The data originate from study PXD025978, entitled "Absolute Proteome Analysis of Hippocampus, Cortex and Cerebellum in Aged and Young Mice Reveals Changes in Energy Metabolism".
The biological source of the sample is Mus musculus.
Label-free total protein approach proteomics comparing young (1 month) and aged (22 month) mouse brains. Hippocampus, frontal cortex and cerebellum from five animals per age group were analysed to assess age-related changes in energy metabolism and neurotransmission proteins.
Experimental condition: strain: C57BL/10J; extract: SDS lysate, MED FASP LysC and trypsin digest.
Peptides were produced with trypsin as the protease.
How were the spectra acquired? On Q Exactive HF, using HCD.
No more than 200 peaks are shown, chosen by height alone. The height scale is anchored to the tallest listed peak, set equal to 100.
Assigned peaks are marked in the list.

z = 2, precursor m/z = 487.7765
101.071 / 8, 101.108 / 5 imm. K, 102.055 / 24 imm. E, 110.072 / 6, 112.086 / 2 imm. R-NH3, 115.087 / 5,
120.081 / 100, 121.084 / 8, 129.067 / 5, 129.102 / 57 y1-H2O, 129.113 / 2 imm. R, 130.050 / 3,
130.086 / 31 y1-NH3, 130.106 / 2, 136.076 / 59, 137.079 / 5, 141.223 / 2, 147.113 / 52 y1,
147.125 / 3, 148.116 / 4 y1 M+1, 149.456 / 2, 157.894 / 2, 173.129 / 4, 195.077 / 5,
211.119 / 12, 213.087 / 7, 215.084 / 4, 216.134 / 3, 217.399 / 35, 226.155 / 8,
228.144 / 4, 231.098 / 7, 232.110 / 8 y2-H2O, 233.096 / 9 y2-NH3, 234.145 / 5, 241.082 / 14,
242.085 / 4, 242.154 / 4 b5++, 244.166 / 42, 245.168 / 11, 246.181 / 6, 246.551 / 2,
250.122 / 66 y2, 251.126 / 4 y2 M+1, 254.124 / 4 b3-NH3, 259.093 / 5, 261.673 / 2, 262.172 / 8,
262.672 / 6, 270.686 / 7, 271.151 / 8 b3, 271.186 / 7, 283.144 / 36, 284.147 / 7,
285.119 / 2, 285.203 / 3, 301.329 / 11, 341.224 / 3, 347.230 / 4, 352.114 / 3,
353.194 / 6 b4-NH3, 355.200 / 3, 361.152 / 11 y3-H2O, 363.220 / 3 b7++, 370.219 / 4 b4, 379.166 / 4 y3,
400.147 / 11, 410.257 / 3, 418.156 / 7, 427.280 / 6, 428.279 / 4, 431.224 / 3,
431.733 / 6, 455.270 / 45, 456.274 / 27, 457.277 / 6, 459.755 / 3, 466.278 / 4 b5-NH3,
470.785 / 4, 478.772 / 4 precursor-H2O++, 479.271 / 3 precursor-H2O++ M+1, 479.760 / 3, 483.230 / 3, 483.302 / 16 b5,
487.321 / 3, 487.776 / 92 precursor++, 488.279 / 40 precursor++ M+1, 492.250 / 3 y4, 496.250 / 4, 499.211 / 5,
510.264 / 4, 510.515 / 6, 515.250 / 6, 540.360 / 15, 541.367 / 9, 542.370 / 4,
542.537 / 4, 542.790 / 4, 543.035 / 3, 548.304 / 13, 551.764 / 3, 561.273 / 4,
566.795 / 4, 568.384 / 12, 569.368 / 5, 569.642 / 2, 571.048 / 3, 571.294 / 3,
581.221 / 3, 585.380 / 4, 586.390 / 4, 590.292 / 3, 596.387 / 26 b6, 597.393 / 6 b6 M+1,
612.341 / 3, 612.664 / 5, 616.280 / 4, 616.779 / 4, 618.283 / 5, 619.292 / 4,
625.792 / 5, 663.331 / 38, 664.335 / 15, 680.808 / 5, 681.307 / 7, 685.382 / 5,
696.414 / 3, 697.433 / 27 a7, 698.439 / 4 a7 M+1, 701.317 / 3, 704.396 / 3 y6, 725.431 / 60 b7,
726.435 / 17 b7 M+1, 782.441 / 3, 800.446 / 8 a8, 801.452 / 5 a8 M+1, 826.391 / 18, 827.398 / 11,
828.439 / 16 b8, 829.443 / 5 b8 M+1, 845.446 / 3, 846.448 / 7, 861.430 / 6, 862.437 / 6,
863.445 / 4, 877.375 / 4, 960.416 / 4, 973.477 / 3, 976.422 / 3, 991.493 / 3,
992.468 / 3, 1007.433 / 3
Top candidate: GGRVIIECK
Certainty: almost certain
Alternatives: none
Modified residues: none
Molecular formula: C41H75N13O12S
Intensity explained: 41%
Cleavages seen: 6 of 8
From protein: Contactin-1 (Cntn1, P12960)
Position in protein: 429-437
Neutral mass: 973.538 Da
Order not shown by the fragments: G1-R3